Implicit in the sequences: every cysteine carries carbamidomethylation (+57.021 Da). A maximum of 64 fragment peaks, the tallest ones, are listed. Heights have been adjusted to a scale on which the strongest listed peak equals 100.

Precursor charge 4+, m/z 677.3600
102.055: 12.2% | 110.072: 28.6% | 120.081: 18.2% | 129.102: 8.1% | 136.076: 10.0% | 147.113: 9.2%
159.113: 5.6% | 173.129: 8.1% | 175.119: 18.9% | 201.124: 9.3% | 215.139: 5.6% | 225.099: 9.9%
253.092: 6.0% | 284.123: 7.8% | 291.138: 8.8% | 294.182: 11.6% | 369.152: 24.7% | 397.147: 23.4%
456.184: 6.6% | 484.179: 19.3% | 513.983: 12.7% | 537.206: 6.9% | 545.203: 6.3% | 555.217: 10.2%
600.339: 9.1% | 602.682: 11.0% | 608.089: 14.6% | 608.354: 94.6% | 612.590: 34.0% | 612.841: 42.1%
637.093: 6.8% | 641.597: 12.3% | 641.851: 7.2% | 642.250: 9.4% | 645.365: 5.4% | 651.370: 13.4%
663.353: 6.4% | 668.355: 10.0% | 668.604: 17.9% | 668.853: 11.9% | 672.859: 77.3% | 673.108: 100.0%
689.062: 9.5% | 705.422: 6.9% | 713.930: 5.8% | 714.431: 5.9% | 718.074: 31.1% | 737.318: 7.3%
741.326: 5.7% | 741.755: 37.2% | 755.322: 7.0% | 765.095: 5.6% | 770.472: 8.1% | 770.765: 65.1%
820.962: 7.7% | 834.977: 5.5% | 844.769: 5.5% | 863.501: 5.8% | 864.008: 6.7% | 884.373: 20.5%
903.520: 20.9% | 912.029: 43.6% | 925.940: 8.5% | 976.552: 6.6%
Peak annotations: 673.108: parent-NH3^4+, 608.354: y16^3+, 672.859: parent-H2O^4+, 770.765: y21^3+, 912.029: y16^2+, 612.841: y22^4+ M+1, 741.755: y20^3+, 612.590: y22^4+, 718.074: y19^3+, 110.072: H immonium, 369.152: a4, 397.147: b4, 903.520: y16-NH3^2+, 884.373: b9, 484.179: b5, 175.119: y1, 651.370: y17^3+, 513.983: y13^3+, 102.055: E immonium, 555.217: b6, 225.099: internal HS, 689.062: y18^3+, 642.250: b7, 201.124: internal SL, 770.472: y13^2+, 173.129: internal SL-CO, 284.123: internal EPG, 737.318: b8-H2O, 705.422: y12-NH3^2+, 537.206: b6-H2O, 864.008: y15^2+ M+1, 976.552: y17^2+, 456.184: a5, 253.092: internal DH, 714.431: y12^2+ M+1, 863.501: y15^2+, 713.930: y12^2+, 844.769: b24^3+
Assignment: GSDHSASLEPGELAELVRSVRLVER (confidence 90%)
Molecular formula: C114H192N36O40 | Monoisotopic mass: 2705.4097 Da | Matched intensity: 79% | Source protein: N-acetylneuraminate-9-phosphate synthase (NANS, Q9NR45) | Measured neutral mass: 2705.411 Da | Residues the ladder does not order: G1-D3, G11-E12, A14-E24

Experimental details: The sample under study is from Homo sapiens. Sample conditions: method: Q Exactive, LC-MS/MS. Proteolysis: trypsin. Fragmentation was done with HCD.